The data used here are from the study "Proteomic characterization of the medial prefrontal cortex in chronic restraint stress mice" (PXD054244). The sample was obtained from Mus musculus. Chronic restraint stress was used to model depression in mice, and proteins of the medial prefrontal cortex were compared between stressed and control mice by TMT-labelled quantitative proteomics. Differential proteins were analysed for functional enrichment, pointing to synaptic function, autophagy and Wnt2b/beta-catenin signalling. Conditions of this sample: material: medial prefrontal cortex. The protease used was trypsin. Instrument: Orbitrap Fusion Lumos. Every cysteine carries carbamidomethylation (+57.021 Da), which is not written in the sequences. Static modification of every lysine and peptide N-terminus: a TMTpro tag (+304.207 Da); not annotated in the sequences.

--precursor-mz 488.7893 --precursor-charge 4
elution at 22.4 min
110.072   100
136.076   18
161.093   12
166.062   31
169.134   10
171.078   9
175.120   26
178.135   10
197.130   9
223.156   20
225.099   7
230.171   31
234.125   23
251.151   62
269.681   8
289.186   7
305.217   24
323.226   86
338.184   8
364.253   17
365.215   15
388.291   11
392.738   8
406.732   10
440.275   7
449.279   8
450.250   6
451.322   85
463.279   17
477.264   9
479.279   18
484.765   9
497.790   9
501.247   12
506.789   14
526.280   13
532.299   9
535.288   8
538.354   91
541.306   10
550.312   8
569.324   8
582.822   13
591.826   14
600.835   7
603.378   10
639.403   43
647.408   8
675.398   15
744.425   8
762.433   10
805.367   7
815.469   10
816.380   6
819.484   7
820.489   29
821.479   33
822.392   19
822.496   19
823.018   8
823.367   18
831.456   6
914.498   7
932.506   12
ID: LHSSPVSSTLTSK (very strong)
Elemental formula: C73[13C]14H148N18[15N]4O27 | Monoisotopic mass: 1951.1235 Da | Explained intensity: 37% | Observed mass: 1951.128 Da | Stretches of unproven order: L1-S4, P5-V6
Marked peaks: 451.322 is y1 +K, 538.354 is y2 +S, 269.681 is y2++, 639.403 is y3 +T, 365.215 is b4++, 463.279 is b6++ +PV, 506.789 is b7++ +S, 550.312 is b8++ +S, 600.835 is b9++ +T, 497.790 is b7-H2O++, 541.306 is b8-H2O++, 591.826 is b9-H2O++, 110.072 is H immonium, 305.217 is tag ion